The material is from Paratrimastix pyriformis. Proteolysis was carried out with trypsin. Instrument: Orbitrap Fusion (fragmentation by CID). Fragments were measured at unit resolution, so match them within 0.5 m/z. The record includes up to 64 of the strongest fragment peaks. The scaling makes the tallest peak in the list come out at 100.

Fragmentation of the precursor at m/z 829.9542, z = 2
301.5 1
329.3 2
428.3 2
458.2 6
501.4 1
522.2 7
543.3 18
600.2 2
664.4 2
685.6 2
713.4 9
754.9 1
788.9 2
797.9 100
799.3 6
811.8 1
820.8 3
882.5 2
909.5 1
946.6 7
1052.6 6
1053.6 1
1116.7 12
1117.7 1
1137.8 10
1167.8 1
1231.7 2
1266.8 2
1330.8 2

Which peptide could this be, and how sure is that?
[+229.1629]-VVDGLPVLDAM[+15.9949]ER - secure, 99%

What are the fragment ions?
522.2  y4+
946.6  y8+
1116.7  y10+
1330.8  y12+
329.3  b1+
428.3  b2+
543.3  b3+
600.2  b4+
713.4  b5+
909.5  b7+
1137.8  b9+
820.8  prec-H2O++
1117.7  y10+ isotope